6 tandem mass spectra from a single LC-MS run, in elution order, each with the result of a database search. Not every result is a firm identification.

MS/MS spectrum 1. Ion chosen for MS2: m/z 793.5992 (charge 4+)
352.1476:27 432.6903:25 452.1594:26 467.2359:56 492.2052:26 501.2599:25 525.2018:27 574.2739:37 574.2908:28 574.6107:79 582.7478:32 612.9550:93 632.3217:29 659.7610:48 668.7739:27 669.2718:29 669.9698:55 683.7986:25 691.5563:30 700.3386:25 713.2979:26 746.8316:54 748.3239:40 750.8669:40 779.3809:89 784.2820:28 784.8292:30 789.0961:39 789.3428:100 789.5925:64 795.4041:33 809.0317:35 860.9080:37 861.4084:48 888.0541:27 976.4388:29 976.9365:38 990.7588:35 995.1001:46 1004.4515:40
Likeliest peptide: TSYGTHTGSGGGTGDDYGTHNTRGGGGMTGAVGK [0.90]
Formula: C127H195N43O51S
Calculated monoisotopic mass: 3170.3708 Da
Error: -1.0 ppm
Explained intensity: 57%
Backbone bonds with an ion: 10 of 33
Protein: Dehydrin DHN3 (DHN, A0A1S2Z0P8)
Precursor neutral mass: 3170.368 Da
Peak assignments: 789.34 = p-NH3^4; 779.38 = y17^2; 789.59 = p-NH3^4 M+1; 467.24 = y15^3; 669.97 = y21^3; 659.76 = b15-H2O^2; 861.41 = y18^2 M+1; 995.10 = y32^3; 748.32 = b7; 1004.45 = y21^2; 750.87 = y16^2; 789.10 = p-H2O^4; 860.91 = y18^2; 574.27 = y18^3; 582.75 = b13^2; 669.27 = b15^2 M+1; 888.05 = y29^3; 352.15 = b3; 668.77 = b15^2; 492.21 = b5-H2O; 700.34 = y15^2

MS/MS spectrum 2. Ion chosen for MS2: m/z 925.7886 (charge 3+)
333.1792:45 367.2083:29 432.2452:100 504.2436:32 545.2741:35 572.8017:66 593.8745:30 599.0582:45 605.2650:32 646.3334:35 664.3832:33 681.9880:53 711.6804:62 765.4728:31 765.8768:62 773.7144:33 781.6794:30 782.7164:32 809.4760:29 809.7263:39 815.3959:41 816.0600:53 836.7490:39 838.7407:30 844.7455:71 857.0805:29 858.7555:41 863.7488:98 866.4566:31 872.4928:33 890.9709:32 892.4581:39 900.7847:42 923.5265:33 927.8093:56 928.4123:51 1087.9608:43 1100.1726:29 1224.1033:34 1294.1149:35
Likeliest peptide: VKKPIENM[Oxidation]TSSGNQVDQGGGSNVVSGIG [0.60] or another sequence or form [0.40]
Precursor neutral mass: 2774.344 Da
Peak assignments: 432.25 = y5; 572.80 = b10^2; 765.88 = b14^2; 333.18 = y4; 815.40 = b15^2; 1294.11 = b26^2; 809.48 = b7

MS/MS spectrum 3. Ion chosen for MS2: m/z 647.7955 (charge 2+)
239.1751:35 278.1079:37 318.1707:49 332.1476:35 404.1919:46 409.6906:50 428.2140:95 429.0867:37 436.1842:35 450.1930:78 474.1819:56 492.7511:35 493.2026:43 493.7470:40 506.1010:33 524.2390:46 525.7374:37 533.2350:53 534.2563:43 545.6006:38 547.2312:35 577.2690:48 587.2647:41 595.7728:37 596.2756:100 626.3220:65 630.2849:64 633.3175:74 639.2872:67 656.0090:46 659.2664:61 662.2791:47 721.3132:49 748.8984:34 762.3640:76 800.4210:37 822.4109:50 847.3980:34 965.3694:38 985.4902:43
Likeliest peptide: DVGNFEVESKGN [0.75] or another sequence or form [0.25]
Precursor neutral mass: 1293.576 Da
Peak assignments: 762.36 = y7; 633.32 = y6; 639.29 = p-NH3^2; 533.24 = b5; 662.28 = b6; 534.26 = y5

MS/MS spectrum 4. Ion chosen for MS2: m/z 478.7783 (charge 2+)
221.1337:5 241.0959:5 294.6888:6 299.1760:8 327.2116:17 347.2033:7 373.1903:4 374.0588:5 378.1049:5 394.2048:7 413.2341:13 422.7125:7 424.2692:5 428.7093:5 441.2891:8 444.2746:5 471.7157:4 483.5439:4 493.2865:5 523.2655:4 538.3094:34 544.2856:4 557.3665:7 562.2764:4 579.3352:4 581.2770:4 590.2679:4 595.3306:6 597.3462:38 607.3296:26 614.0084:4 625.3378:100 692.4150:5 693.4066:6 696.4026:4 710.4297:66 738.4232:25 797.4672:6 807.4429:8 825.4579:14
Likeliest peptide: RGIPNSISI [0.99]
Formula: C41H73N13O13
Calculated monoisotopic mass: 955.5451 Da
Error: -3.2 ppm
Explained intensity: 70%
Backbone bonds with an ion: 6 of 8
Precursor neutral mass: 955.542 Da
Peak assignments: 625.34 = b6; 710.43 = a7; 597.35 = a6; 538.31 = b5; 607.33 = b6-H2O; 738.42 = b7; 327.21 = b3; 825.46 = b8; 413.23 = b8^2; 807.44 = b8-H2O; 797.47 = a8; 424.27 = b4

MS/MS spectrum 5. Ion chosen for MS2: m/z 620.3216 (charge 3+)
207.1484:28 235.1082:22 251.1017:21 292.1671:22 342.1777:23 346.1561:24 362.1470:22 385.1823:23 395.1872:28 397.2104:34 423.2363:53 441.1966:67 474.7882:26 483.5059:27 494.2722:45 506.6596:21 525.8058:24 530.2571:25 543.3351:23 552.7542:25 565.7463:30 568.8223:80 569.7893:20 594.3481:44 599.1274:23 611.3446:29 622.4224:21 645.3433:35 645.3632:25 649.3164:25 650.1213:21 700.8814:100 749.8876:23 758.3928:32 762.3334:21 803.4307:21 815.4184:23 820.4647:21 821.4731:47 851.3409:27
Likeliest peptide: ETLDYTSTKGGIVAFTR [0.90]
Formula: C82H131N21O28
Calculated monoisotopic mass: 1857.9472 Da
Error: -2.3 ppm
Explained intensity: 37%
Backbone bonds with an ion: 7 of 16
Protein: NADPH-dependent aldehyde reductase 1, chloroplastic-like (LOC101505375, A0A1S2YP40)
Precursor neutral mass: 1857.943 Da
Peak assignments: 700.88 = y13^2; 568.82 = y11^2; 441.20 = b4-H2O; 423.24 = y3; 494.27 = y4; 758.39 = y14^2; 474.79 = y9^2; 749.89 = y14-NH3^2; 803.43 = y8-NH3; 820.46 = y8

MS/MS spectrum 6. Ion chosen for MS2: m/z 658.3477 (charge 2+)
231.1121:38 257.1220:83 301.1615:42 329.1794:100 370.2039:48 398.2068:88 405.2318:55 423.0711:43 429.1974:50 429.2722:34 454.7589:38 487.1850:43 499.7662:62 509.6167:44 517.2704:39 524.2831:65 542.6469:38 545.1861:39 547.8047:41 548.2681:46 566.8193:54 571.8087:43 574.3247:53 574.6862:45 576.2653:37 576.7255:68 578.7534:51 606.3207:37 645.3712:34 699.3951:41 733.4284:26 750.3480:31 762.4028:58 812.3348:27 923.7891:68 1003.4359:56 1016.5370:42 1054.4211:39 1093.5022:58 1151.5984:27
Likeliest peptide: GELELEKFITH [0.99]
Formula: C60H94N14O19
Calculated monoisotopic mass: 1314.6820 Da
Error: -0.9 ppm
Explained intensity: 21%
Backbone bonds with an ion: 6 of 10
Precursor neutral mass: 1314.681 Da
Peak assignments: 257.12 = y2; 499.77 = y8-H2O^2; 429.20 = b4; 370.20 = y3; 571.81 = b10-H2O^2; 1016.54 = y8; 517.27 = y4; 645.37 = y5

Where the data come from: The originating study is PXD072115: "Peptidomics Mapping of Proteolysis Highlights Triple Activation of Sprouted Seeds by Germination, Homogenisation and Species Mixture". Spectra were acquired on timsTOF Pro.